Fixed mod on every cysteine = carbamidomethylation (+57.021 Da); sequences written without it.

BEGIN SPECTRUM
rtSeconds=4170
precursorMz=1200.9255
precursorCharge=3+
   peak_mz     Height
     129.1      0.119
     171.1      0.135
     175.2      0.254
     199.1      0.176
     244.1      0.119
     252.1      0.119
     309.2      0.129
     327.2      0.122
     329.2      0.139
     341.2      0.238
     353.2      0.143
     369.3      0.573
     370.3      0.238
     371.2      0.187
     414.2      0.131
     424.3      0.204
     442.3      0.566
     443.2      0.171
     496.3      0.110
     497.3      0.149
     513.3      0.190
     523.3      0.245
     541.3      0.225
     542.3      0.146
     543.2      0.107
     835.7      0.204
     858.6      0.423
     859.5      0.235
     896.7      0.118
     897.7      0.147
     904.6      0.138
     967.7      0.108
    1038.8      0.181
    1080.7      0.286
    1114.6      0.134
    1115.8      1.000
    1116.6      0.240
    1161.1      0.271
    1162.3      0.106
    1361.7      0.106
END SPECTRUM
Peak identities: 175.2 = y1; 369.3 = y3; 497.3 = y4; 858.6 = y7; 1114.6 = y9; 835.7 = y15++; 199.1 = b2; 442.3 = b5; 541.3 = b6; 353.2 = b4-H2O; 424.3 = b5-H2O; 523.3 = b6-H2O; 171.1 = a2; 513.3 = a6; 443.2 = b5 iso1; 859.5 = y7 iso1
Possible sequences:
  TPTAAVPVAGHTGTSWPTQAPTGGGWQQPYTQPPR, 0.90
Matched intensity: 47% | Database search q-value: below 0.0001

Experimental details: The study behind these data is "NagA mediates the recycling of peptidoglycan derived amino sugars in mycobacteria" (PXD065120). Sample: Mycolicibacterium smegmatis. Recorded for this sample: material: whole cells; medium: Middlebrook 7H9; time: mid-exponential phase (OD600 0.8); genotype: wild type. The digestion used trypsin. The instrument in this experiment was Orbitrap Fusion. Fragment masses are of low resolution, good to about 0.5 m/z.